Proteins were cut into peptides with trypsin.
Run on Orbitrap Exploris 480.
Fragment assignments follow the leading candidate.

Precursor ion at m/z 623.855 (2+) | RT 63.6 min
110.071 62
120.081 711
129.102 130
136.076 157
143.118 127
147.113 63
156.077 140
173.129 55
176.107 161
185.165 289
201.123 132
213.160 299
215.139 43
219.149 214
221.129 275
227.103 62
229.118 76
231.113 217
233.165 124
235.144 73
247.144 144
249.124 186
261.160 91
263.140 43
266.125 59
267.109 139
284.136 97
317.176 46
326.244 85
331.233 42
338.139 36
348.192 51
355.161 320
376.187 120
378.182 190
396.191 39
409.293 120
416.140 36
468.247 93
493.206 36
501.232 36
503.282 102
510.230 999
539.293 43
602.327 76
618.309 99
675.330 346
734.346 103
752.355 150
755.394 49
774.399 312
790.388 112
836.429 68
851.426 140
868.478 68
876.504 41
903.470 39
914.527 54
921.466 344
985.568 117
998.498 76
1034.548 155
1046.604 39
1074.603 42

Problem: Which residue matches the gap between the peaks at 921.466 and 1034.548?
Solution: With a residue mass of 113.084, leucine or isoleucine (L/I) matches the gap of 113.082.

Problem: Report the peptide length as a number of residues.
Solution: 12 amino acid residues.

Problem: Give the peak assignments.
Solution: {"immonium F": 120.081, "y1-18": 129.102, "y1": 147.113, "a2": 185.165, "b2": 213.160, "b3": 326.244, "y3": 331.233, "y5": 503.282, "y6": 618.309, "y7": 675.330, "y8": 774.399, "y9": 921.466, "y10": 1034.548}

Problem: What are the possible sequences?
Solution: VIIFVGN[Deamidated]GDAIK
ID confidence: secure

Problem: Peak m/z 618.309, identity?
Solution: m/z 618.309: y6, the last 6 residues (NGDAIK), charge 1+.

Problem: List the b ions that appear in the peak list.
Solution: b2 and b3.

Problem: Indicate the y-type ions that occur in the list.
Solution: y1, y3, y5, y6, y7, y8, y9 and y10.